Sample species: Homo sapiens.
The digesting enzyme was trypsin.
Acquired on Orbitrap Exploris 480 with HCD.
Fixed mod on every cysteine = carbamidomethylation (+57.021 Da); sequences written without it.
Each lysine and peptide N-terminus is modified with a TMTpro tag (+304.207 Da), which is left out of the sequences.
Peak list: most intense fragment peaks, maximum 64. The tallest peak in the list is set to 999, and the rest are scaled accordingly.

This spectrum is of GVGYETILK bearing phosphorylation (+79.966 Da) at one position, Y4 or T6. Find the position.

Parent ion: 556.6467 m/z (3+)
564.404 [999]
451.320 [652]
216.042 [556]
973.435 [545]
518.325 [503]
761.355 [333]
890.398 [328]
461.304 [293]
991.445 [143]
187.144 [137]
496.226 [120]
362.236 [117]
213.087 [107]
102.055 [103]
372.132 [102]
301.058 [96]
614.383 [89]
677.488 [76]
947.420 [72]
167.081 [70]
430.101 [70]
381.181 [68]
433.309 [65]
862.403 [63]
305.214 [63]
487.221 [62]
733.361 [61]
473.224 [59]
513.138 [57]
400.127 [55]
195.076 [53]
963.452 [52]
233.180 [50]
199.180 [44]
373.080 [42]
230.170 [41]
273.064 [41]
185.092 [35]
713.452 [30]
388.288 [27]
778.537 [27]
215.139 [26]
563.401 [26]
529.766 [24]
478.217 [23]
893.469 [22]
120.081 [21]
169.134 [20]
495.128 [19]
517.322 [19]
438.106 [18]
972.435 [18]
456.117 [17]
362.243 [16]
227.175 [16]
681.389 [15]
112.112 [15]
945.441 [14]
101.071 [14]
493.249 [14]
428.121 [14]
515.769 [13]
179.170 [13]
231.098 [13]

The site that agrees with b4 at 761.355, y4 at 778.537 and b5 at 890.398 is Y4 and not T6. The modification is assigned to Y4: GVGY[+79.9663]ETILK.

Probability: 0.99
Interpreted peaks:
y2	564.404
y1	451.320
immonium Y(ph)	216.042
b6-H2O	973.435
b3	518.325
b4	761.355
b5	890.398
b2	461.304
b6	991.445
int. TI-CO	187.144
b1	362.236
int. ET-H2O	213.087
immonium E	102.055
int. GY[+79.9663]	301.058
y3	677.488
int. GY[+79.9663]E	430.101
a2	433.309
a5	862.403
whole tag	305.214
a4	733.361
int. VGY[+79.9663]	400.127
a6	963.452
int. IL-CO	199.180
int. Y[+79.9663]E	373.080
int. GY[+79.9663]-CO	273.064
y4	778.537
int. TI	215.139
int. IL	227.175
int. ET	231.098